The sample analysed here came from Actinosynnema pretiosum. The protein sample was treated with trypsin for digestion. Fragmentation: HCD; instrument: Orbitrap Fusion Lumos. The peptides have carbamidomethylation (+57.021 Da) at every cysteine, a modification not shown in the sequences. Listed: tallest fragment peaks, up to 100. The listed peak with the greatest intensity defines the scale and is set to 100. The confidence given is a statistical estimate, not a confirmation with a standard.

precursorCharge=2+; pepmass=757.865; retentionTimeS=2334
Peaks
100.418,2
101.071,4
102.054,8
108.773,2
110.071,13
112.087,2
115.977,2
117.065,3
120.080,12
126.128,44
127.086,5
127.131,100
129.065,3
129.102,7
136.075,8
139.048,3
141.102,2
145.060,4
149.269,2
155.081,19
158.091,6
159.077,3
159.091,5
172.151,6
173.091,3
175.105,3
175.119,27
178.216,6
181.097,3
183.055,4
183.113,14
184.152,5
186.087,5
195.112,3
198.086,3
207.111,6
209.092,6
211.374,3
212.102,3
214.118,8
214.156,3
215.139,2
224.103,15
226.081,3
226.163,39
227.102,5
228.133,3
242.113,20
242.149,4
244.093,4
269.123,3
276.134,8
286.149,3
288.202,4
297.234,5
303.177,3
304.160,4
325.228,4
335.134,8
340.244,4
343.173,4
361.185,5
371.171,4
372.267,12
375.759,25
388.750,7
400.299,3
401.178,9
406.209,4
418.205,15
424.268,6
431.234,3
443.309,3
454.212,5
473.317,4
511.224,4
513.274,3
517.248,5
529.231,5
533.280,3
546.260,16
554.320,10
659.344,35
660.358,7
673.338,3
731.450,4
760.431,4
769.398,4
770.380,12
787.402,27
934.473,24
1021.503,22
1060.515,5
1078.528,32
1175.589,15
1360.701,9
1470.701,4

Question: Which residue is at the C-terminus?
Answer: Arginine (R)

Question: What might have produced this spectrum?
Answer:
1. [Gln->pyro-Glu]-QVEPGSFQLQNER - firm

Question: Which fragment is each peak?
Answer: 101.07 (Imm-Q), 102.05 (Imm-E), 112.09 (Imm-R-17), 120.08 (Imm-F), 158.09 (y1-17), 175.12 (y1), 183.11 (a2), 224.10 (internal PGS-18), 242.11 (internal PGS), 286.15 (y2-18), 304.16 (y2), 401.18 (y3-17), 418.21 (y3), 529.23 (y4-17), 546.26 (y4), 659.34 (y5), 769.40 (y6-18), 770.38 (y6-17), 787.40 (y6), 934.47 (y7), 1021.50 (y8), 1060.52 (y9-18), 1078.53 (y9), 1175.59 (y10)

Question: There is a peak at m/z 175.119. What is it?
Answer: m/z 175.119: y1, the last residue (R), charge 1+.